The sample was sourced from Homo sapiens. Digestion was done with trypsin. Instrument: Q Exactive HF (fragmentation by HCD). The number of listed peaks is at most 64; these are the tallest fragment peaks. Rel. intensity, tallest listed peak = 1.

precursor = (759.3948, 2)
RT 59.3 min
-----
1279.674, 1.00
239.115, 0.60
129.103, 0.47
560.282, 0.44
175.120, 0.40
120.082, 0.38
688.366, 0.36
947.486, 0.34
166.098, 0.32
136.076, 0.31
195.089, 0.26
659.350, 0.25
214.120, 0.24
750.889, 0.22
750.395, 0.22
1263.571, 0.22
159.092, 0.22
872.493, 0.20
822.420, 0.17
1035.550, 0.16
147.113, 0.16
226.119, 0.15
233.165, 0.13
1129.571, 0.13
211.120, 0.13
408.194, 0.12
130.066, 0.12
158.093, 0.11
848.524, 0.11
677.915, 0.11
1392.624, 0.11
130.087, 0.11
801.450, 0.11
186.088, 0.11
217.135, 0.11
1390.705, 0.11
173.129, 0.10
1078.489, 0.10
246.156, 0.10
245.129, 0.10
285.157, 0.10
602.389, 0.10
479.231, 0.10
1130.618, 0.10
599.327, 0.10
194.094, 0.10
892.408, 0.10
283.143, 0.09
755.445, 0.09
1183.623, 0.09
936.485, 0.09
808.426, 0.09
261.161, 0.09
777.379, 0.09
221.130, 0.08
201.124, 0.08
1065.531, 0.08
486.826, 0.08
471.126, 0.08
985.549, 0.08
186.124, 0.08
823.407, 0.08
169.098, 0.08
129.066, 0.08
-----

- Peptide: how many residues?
  13 amino acid residues.

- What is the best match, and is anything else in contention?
  HTPFYALPSSLER
Chance of being right: 99%

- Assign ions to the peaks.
  120.08 (immonium F); 136.08 (immonium Y); 158.09 (y1-NH3); 175.12 (y1); 211.12 (a2); 239.12 (b2); 408.19 (PFY internal); 479.23 (PFYA internal); 688.37 (y6); 750.40 (prec-H2O^2+); 801.45 (y7); 872.49 (y8); 1035.55 (y9); 1279.67 (y11)